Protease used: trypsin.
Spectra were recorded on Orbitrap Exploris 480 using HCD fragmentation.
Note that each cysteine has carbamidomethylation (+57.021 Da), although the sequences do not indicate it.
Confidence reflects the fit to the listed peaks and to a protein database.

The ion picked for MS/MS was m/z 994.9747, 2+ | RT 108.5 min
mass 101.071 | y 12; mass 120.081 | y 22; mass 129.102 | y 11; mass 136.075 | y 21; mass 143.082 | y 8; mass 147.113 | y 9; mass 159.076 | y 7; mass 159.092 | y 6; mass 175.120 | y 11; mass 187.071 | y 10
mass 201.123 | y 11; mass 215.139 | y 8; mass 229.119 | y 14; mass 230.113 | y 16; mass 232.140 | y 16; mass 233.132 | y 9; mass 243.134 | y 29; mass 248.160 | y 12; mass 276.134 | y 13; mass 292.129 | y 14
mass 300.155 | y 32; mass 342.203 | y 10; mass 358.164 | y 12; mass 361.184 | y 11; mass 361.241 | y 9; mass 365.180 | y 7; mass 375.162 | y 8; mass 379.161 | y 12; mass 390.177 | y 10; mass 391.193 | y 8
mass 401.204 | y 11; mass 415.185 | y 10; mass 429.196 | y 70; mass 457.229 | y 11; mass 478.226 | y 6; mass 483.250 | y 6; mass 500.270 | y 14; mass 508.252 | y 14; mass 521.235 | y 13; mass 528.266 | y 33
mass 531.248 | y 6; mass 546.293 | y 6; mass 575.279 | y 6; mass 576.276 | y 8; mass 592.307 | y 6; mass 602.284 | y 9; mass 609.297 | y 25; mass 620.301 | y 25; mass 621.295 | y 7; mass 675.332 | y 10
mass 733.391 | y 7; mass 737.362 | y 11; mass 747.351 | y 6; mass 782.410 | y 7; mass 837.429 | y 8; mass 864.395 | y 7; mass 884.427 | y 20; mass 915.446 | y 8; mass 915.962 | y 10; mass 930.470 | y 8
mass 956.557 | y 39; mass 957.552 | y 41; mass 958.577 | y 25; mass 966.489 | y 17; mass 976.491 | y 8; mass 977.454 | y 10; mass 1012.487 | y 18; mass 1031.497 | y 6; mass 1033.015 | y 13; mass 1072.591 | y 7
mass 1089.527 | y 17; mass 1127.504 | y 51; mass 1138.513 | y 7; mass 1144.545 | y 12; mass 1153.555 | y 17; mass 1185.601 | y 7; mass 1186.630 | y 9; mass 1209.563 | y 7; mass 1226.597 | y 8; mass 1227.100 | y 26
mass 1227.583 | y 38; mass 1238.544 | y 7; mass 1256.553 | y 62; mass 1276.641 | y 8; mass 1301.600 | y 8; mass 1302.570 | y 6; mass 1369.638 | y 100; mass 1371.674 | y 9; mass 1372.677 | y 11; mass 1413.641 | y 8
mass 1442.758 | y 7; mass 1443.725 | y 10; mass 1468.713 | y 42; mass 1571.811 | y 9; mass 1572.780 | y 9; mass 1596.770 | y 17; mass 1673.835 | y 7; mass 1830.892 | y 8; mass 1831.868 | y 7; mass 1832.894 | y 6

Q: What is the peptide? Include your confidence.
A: AASYQVLEDQFQTFEGR
How sure: 99%
Runners-up: nothing close

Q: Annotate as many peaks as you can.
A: y11 1369.64, y10 1256.55, y9 1127.50, y12 1468.71, y5 609.30, b6 620.30, imm(F) 120.08, imm(Y) 136.08, y7 884.43, y8 1012.49, y13 1596.77, y2 232.14, b3 230.11, y4 508.25, b5 521.24, int. SYQ 379.16, imm(Q) 101.07, int. VLED 457.23, y1 175.12, y6 737.36, y3 361.18, int. VLE 342.20, b9 977.45, b6-H2O 602.28, b4-H2O 375.16, b2 143.08, b7 733.39, y10-H2O 1238.54, int. SYQV 478.23, a6 592.31
Probably mixed in: ADIEVFQNMTGTTGAAWNDPVRGGELTK (3+), giving y1 147.11, b2 187.07, y2 248.16, b3 300.16, b4 429.20, b5 528.27, b6 675.33, y9 956.56